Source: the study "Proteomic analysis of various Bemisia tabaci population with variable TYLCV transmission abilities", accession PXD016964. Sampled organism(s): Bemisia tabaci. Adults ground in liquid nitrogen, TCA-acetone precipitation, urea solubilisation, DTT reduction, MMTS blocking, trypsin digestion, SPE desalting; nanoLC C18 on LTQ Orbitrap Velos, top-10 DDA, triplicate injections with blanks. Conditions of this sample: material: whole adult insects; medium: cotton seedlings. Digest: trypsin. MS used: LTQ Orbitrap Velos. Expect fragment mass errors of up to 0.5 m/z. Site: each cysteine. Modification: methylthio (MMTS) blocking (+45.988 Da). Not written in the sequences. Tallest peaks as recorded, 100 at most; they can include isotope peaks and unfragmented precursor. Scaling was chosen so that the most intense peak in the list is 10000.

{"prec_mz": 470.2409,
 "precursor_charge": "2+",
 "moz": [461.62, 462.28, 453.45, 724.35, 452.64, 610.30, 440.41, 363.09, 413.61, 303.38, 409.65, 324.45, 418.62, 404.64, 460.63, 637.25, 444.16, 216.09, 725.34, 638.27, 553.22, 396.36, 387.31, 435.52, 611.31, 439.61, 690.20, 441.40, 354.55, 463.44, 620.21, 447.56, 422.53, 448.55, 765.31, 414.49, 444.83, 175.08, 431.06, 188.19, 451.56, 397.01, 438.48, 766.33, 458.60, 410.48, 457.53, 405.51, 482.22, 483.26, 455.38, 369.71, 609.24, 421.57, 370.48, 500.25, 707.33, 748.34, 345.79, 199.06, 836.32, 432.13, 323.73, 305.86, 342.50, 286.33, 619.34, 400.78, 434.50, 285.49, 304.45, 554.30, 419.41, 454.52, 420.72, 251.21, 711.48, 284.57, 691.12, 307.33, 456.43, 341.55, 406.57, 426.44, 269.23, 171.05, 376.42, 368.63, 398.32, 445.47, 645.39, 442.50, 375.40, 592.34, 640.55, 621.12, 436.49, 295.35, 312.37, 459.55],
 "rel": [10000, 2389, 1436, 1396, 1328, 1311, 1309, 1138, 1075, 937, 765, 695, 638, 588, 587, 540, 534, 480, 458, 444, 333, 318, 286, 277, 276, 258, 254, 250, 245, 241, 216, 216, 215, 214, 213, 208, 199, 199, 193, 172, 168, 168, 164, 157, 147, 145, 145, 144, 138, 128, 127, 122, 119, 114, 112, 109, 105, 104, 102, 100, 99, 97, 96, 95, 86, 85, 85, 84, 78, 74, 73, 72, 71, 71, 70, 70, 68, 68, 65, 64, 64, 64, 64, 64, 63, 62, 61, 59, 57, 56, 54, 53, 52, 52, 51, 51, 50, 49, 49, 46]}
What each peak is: 303.38 -> y2 +QR, 440.41 -> y3 +H, 553.22 -> y4 +L, 610.30 -> y5 +G, 724.35 -> y6 +N, 363.09 -> y6^2+, 413.61 -> y7^2+ +T, 216.09 -> b2 +NT, 387.31 -> b4 +NG, 637.25 -> b6 +LH, 765.31 -> b7 +Q, 620.21 -> b6-NH3, 461.62 -> prec-H2O^2+, 441.40 -> y3 13C, 554.30 -> y4 13C, 611.31 -> y5 13C, 621.12 -> b6-NH3 13C, 725.34 -> y6 13C
Peptide: NTNGLHQR (99%)
PTMs: none
Formula: C37H62N16O13
Calculated mass: 938.4682 Da
Error: -1.0 ppm
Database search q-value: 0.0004
Protein: Proteasome subunit alpha type (BEMITA_LOCUS6044, A0A9P0A6Y7)
Location: 220-227
Taxon: Bemisia tabaci
Neutral mass: 938.467 Da
Residues the ladder does not order: none